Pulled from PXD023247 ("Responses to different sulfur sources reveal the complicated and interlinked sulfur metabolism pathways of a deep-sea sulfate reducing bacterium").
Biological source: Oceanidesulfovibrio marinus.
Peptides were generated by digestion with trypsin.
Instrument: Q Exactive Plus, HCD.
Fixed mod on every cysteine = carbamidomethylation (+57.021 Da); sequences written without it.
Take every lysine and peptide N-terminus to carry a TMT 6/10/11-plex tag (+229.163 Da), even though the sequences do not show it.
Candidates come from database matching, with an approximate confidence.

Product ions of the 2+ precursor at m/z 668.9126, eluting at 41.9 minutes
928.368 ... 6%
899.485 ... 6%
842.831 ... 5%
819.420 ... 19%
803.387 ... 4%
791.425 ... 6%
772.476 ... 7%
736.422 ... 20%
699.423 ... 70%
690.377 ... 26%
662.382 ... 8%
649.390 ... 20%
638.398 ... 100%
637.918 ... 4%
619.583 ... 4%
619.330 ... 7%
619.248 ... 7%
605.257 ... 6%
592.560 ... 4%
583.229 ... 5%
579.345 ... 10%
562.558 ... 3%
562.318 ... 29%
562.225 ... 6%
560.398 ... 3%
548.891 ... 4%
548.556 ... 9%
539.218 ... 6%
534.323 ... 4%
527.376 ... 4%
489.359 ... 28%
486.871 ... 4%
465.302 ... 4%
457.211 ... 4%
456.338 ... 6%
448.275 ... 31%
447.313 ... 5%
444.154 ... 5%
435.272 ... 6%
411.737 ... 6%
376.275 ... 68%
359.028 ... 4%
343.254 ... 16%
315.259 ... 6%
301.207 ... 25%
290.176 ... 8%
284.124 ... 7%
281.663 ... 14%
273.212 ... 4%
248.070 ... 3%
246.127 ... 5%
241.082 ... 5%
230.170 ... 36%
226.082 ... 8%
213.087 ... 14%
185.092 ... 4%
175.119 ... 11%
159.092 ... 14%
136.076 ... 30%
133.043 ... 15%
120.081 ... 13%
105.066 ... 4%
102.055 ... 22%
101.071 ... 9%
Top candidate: LLAGDPPLVGR
Estimated confidence: 0.95
Monoisotopic mass: 1335.8077 Da
Error: +2.2 ppm
Organism: Oceanidesulfovibrio marinus
Precursor neutral mass: 1335.811 Da
Order not shown by the fragments: G4-D5, P6-G10
Explained peaks:
175.119 → y1
230.170 → tag ion
315.259 → a1
343.254 → b1
456.338 → b2
527.376 → b3
638.398 → y6
699.423 → b5